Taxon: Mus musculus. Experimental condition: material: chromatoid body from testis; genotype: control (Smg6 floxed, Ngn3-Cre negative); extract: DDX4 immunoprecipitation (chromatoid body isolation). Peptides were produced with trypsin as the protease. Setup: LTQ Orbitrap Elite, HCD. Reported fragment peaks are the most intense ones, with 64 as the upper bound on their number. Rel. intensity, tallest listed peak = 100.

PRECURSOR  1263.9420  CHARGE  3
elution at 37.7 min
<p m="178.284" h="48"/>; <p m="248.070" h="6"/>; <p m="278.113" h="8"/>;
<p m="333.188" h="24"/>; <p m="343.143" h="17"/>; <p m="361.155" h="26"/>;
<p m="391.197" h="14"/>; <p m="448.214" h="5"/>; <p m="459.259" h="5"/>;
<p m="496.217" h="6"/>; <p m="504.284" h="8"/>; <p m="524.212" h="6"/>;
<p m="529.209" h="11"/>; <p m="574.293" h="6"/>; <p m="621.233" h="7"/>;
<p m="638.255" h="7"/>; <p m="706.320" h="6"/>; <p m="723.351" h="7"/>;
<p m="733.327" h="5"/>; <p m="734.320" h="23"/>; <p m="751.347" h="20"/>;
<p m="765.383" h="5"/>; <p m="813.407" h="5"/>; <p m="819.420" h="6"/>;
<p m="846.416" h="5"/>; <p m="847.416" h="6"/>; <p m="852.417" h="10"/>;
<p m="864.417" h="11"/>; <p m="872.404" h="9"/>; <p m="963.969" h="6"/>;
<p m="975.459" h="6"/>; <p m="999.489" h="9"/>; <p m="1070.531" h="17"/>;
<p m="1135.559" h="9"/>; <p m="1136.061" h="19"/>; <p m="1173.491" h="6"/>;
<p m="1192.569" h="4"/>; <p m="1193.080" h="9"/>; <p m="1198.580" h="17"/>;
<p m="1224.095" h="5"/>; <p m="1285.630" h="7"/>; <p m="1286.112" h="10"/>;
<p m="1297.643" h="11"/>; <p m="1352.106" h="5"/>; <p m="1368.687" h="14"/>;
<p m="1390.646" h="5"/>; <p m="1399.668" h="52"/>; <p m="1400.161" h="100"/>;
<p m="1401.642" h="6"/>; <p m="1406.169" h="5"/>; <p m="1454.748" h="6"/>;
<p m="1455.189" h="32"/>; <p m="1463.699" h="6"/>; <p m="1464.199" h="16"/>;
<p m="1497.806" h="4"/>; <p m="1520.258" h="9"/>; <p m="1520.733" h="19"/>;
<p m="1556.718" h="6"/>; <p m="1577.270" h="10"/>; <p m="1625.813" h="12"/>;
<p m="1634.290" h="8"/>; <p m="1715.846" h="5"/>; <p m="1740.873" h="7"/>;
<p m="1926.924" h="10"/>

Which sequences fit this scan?
C(cam)SLYNLIQPMGENPFVWDEKAVQAFSGFIDSAR (99%)

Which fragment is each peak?
m/z 248.070: b2
m/z 278.113: YN internal
m/z 333.188: y3
m/z 343.143: b3-H2O
m/z 361.155: b3
m/z 391.197: LYN internal
m/z 448.214: y4
m/z 496.217: a4
m/z 524.212: b4
m/z 529.209: PMGEN internal
m/z 621.233: b5-NH3
m/z 638.255: b5
m/z 723.351: a6
m/z 733.327: b6-H2O
m/z 734.320: b6-NH3
m/z 751.347: b6
m/z 765.383: y7
m/z 813.407: y15 2+
m/z 846.416: b7-H2O
m/z 847.416: b7-NH3
m/z 852.417: y8
m/z 864.417: b7
m/z 963.969: y17 2+
m/z 975.459: b8-NH3
m/z 999.489: y9
m/z 1070.531: y10
m/z 1135.559: y20 2+
m/z 1136.061: y20 2+ iso1
m/z 1192.569: y21 2+
m/z 1193.080: y21 2+ iso1
m/z 1198.580: y11
m/z 1285.630: y23 2+
m/z 1297.643: y12
m/z 1352.106: b23-NH3 2+
m/z 1368.687: y13
m/z 1390.646: y25-H2O 2+
m/z 1399.668: y25 2+
m/z 1400.161: y25 2+ iso1
m/z 1455.189: y26-NH3 2+
m/z 1463.699: y26 2+
m/z 1464.199: y26 2+ iso1
m/z 1520.258: y27 2+
m/z 1625.813: y15
m/z 1740.873: y16
m/z 1926.924: y17

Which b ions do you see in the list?
b2, b3, b4, b5, b6 and b7.

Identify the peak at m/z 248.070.
It is b2 at m/z 248.070: the first 2 residues (CS), charge 1+.

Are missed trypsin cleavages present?
Missed cleavage count: 1; located after K20.

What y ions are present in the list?
y3, y4, y7, y8, y9, y10, y11, y12, y13, y15, y16, y17, y20, y21, y23, y25, y26 and y27.